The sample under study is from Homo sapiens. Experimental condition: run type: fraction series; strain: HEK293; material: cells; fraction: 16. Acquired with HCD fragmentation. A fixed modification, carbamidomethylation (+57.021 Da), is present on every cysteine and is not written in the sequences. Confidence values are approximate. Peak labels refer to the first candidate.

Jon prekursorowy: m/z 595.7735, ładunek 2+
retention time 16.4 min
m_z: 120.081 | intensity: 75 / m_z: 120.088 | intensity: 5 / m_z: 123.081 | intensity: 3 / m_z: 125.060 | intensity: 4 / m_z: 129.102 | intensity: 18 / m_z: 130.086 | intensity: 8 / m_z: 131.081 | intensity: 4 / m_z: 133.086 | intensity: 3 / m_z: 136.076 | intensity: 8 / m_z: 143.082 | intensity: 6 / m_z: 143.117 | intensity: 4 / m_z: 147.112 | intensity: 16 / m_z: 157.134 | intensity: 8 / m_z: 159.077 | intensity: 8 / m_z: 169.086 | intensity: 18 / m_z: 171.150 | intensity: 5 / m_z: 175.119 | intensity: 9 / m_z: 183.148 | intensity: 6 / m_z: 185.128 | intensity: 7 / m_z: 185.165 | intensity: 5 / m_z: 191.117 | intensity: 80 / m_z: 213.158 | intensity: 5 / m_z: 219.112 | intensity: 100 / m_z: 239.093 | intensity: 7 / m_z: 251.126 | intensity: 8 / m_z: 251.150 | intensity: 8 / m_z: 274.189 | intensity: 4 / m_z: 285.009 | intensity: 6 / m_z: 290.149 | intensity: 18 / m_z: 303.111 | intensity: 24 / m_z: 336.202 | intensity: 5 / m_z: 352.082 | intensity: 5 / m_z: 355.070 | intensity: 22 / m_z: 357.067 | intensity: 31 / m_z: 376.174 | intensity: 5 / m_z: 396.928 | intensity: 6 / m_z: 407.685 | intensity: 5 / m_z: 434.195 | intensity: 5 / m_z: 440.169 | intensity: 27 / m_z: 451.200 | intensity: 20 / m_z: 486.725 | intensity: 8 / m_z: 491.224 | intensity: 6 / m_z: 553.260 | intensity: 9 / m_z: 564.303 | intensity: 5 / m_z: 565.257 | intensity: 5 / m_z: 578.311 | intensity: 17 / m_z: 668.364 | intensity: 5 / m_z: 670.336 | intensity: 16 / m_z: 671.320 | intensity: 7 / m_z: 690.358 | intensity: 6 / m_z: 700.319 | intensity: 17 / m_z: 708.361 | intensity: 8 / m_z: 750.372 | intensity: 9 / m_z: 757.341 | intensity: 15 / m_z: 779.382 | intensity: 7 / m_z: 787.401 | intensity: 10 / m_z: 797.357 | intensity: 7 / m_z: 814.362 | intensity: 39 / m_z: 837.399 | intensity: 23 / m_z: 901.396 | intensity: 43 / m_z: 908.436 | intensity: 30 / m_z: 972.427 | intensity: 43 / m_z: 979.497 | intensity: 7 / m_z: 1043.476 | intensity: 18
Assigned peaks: [(120.081, "imm. F"), (131.081, "int(AS-CO)"), (143.082, "int(AA)"), (159.077, "int(AS)"), (191.117, "a2"), (219.112, "b2"), (251.150, "int(LH)"), (290.149, "b3"), (303.111, "y2"), (376.174, "y3-CH4SO"), (407.685, "y7++"), (434.195, "b5"), (440.169, "y3"), (451.200, "y8++"), (486.725, "y9++"), (491.224, "b6"), (553.260, "y4"), (700.319, "y5"), (757.341, "y6"), (814.362, "y7"), (837.399, "y8-CH4SO"), (901.396, "y8"), (908.436, "y9-CH4SO"), (972.427, "y9"), (1043.476, "y10")]
Suggested sequence: FAASGGFLHHM[Oxidation]
How sure: very strong, 99%
Theoretical neutral mass: 1189.5339 Da
Precursor error: -1.2 ppm
Matched intensity: 66%
Source protein: Polymerase delta-interacting protein 3 (POLDIP3, Q9BY77)
Protein's organism: Homo sapiens
Measured neutral mass: 1189.532 Da